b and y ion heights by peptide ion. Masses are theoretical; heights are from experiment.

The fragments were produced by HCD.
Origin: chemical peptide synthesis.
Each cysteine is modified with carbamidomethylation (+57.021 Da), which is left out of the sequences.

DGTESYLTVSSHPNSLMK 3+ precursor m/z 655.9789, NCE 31
147.113 999 [y1]
173.056 335 [b2]
274.103 405 [b3]
278.153 287 [y2]
345.186 8 [y6^2+]
413.716 165 [y7^2+]
500.748 169 [y9^2+]
550.282 467 [y10^2+]
600.806 563 [y11^2+]
653.241 62 [b6]
657.348 195 [y12^2+]
689.365 388 [y6]
738.879 66 [y13^2+]
766.325 47 [b7]
782.395 334 [y14^2+]
826.424 313 [y7]
846.917 121 [y15^2+]
897.441 81 [y16^2+]
913.456 107 [y8]
925.951 45 [y17^2+]
1000.488 402 [y9]
1099.556 398 [y10]
1200.604 343 [y11]
1313.688 29 [y12]
1563.784 58 [y14]

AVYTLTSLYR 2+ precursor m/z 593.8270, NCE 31
171.113 590 [b2]
175.119 286 [y1]
334.176 135 [b3]
338.182 111 [y2]
376.719 19 [y6^2+]
435.224 125 [b4]
451.266 100 [y3]
508.774 13 [y8^2+]
538.298 333 [y4]
548.308 147 [b5]
639.346 999 [y5]
736.388 8 [b7]
752.430 822 [y6]
853.478 816 [y7]
1012.535 6 [b9]
1016.541 874 [y8]
1115.609 20 [y9]

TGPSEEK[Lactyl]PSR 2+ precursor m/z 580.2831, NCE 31
159.076 208 [b2]
175.119 999 [y1]
256.129 25 [b3]
262.151 82 [y2]
343.161 59 [b4]
359.204 458 [y3]
401.185 37 [b7^2+]
472.204 50 [b5]
501.249 765 [y8^2+]
601.246 25 [b6]
688.362 207 [y5]
817.405 186 [y6]
904.437 435 [y7]
1001.490 60 [y8]
1058.511 94 [y9]